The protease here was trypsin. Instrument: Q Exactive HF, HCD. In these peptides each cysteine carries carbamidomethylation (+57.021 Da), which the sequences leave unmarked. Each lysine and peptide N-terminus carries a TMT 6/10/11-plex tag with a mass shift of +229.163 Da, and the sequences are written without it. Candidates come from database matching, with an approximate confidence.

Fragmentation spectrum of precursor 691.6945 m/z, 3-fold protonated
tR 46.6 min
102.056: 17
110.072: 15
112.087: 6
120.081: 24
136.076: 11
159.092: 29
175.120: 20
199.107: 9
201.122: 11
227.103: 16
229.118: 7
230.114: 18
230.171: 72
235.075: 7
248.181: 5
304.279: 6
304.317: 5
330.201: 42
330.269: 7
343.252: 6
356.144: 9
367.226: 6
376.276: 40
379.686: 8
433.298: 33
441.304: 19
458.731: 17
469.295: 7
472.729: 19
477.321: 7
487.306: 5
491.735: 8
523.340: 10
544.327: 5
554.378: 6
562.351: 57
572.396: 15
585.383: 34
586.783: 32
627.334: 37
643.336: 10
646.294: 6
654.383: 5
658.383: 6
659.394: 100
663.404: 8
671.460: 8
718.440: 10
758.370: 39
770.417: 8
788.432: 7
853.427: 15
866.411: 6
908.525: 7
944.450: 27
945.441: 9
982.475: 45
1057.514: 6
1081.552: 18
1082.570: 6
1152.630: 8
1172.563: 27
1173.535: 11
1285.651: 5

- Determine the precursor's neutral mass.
  With 1.00728 as the proton mass, (m/z − 1.00728) × 3 = 2072.062 Da.

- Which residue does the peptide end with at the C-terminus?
  Residue: lysine (K).

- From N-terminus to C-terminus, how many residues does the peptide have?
  13 residues long.

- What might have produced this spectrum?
  HFEDWIDLEPEGK (99%)

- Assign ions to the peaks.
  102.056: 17 [immonium E]
110.072: 15 [immonium H]
112.087: 6 [unassigned]
120.081: 24 [immonium F]
136.076: 11 [unassigned]
159.092: 29 [immonium W]
175.120: 20 [unassigned]
199.107: 9 [EP-28 internal]
201.122: 11 [ID-28 internal]
227.103: 16 [EP internal]
229.118: 7 [ID internal]
230.114: 18 [unassigned]
230.171: 72 [cleaved tag]
235.075: 7 [unassigned]
248.181: 5 [unassigned]
304.279: 6 [unassigned]
304.317: 5 [unassigned]
330.201: 42 [y4(2+)]
330.269: 7 [unassigned]
343.252: 6 [unassigned]
356.144: 9 [EPE internal]
367.226: 6 [b1]
376.276: 40 [y1]
379.686: 8 [b4(2+)]
433.298: 33 [y2]
441.304: 19 [unassigned]
458.731: 17 [unassigned]
469.295: 7 [unassigned]
472.729: 19 [b5(2+)]
477.321: 7 [unassigned]
487.306: 5 [unassigned]
491.735: 8 [unassigned]
523.340: 10 [unassigned]
544.327: 5 [y3-18]
554.378: 6 [unassigned]
562.351: 57 [unassigned]
572.396: 15 [unassigned]
585.383: 34 [unassigned]
586.783: 32 [b7(2+)]
627.334: 37 [unassigned]
643.336: 10 [b3]
646.294: 6 [unassigned]
654.383: 5 [unassigned]
658.383: 6 [unassigned]
659.394: 100 [y4]
663.404: 8 [unassigned]
671.460: 8 [unassigned]
718.440: 10 [unassigned]
758.370: 39 [b4]
770.417: 8 [y5-18]
788.432: 7 [y5]
853.427: 15 [unassigned]
866.411: 6 [unassigned]
908.525: 7 [unassigned]
944.450: 27 [b5]
945.441: 9 [unassigned]
982.475: 45 [unassigned]
1057.514: 6 [unassigned]
1081.552: 18 [unassigned]
1082.570: 6 [unassigned]
1152.630: 8 [unassigned]
1172.563: 27 [b7]
1173.535: 11 [unassigned]
1285.651: 5 [b8]